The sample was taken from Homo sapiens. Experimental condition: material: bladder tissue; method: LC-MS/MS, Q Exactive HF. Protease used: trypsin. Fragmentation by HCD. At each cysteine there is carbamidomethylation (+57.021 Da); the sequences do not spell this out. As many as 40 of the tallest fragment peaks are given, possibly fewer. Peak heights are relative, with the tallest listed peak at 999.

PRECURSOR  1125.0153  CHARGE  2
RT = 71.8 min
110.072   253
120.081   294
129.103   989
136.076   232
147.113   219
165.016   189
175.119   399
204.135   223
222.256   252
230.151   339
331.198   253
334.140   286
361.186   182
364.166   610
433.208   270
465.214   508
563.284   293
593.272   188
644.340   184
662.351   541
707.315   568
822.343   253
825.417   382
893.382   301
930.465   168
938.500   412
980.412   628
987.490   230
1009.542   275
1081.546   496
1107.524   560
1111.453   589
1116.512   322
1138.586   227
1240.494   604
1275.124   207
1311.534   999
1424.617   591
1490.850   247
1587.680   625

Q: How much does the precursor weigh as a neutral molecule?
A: 2248.016 Da, where the mass equals 2 times (m/z − 1.00728).

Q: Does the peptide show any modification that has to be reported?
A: None.

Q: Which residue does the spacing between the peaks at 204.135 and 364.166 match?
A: Between the peaks lies a gap of 160.031, matching cysteine (C) with carbamidomethylation, for which the residue mass is 160.031.

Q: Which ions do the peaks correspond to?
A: y1 +K (147.113), y2 +G (204.135), y3 +C (364.166), y4 +T (465.214), y5 +Q (593.272), y6 +N (707.315), y7 +D (822.343), y8 +A (893.382), y9 +S (980.412), y10 +M (1111.453), y11 +E (1240.494), y12 +A (1311.534), y13 +L (1424.617), y14 +Y (1587.680), b2 +TK (230.151), b5 +GFE (563.284), b6 +V (662.351), b7 +Y (825.417), b8 +L (938.500), b9 +A (1009.542), b10 +E (1138.586), y1-H2O (129.103), b6-H2O (644.340), precursor-NH3(2+) (1116.512), internal GFE (334.140), internal GFEV (433.208), imm(F) (120.081), imm(Y) (136.076)

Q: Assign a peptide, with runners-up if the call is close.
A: TKGFEVYLAEMSADNQTCGK (99%)

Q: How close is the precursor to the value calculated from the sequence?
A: The theoretical value, m/z 1125.0143, yields a relative error of +0.9 ppm.